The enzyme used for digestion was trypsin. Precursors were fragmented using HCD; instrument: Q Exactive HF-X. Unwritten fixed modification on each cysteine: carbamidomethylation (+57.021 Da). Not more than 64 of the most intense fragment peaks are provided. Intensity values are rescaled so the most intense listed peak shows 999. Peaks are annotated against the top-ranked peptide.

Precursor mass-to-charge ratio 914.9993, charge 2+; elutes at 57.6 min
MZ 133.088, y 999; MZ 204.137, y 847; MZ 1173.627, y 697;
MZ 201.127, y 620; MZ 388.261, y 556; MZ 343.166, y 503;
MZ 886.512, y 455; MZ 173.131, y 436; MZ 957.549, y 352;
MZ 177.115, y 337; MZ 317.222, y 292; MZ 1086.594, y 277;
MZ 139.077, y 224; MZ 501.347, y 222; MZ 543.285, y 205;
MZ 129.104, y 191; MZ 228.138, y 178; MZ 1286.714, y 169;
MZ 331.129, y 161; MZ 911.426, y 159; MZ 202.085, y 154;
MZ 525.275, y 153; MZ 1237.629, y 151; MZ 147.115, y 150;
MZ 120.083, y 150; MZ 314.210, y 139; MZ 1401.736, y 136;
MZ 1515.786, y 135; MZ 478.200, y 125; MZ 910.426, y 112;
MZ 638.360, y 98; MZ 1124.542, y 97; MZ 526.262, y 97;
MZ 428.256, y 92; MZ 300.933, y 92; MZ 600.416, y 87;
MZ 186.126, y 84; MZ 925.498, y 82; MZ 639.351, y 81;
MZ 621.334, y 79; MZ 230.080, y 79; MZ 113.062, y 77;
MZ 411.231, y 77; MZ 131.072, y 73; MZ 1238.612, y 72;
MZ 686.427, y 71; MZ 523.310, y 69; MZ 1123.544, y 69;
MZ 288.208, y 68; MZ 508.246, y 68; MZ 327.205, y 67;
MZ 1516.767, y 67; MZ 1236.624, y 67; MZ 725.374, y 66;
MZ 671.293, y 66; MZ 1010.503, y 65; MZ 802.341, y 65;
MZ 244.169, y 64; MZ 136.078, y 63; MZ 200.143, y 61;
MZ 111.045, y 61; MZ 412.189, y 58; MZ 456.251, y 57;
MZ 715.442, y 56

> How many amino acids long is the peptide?
18 residues in total.

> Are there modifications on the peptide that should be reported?
None to report.

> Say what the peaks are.
129.10 is y1-H2O, 147.12 is y1, 173.13 is a2, 186.13 is y2-H2O, 200.14 is int. LN-CO, 201.13 is b2, 202.09 is int. ND-CO, 204.14 is y2, 228.14 is int. LN, 230.08 is int. ND, 314.21 is b3, 317.22 is y3, 327.21 is int. VLN, 343.17 is int. LND, 388.26 is y4, 411.23 is b4-NH3, 428.26 is b4, 456.25 is int. LNDL, 501.35 is y5, 525.28 is b5-H2O, 526.26 is b5-NH3, 543.29 is b5, 600.42 is y6, 638.36 is b6-H2O, 715.44 is y7, 886.51 is y9, 957.55 is y10, 1086.59 is y11, 1173.63 is y12, 1286.71 is y13, 1401.74 is y14, 1515.79 is y15

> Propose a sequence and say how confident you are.
#1 TVLNDLSEAGNDVIAIGK: 99%

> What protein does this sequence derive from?
Phosphopentomutase (deoB, A0AAW9K3T7, Carnobacterium maltaromaticum), residues 221 to 238.